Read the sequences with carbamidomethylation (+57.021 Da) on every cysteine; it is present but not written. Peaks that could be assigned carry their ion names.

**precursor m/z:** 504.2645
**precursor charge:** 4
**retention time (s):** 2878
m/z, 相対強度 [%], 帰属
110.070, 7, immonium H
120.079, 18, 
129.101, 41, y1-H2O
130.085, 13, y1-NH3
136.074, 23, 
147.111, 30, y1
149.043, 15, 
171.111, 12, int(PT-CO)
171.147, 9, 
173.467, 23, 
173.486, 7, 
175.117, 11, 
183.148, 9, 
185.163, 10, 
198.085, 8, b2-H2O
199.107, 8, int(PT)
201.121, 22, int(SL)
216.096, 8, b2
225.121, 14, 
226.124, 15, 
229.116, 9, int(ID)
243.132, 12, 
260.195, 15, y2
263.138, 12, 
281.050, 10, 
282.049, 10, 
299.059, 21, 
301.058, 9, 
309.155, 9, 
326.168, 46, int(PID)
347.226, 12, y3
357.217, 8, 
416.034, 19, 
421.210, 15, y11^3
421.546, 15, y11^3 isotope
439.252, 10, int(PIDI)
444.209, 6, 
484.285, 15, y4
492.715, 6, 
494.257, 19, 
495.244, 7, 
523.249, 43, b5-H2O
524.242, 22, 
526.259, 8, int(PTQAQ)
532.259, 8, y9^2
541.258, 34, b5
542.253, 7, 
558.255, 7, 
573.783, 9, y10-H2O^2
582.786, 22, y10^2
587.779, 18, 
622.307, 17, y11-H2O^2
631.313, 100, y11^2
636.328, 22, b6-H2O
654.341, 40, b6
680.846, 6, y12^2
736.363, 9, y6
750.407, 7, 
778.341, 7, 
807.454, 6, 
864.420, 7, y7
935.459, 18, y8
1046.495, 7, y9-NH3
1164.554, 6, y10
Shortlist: {"QSPIDIVPTQAQHDHSLK": "99%"}
Mods: none
Molecular formula: C87H140N26O29
Mass error: +0.5 ppm
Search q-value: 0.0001

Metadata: Sample species: Labeo rohita. Sample details: material: intestine tissue; treatment: vehicle (PBS injection); time: 48 hours post infection. Proteins were proteolysed with trypsin. MS instrument: Orbitrap Fusion | fragmentation: HCD.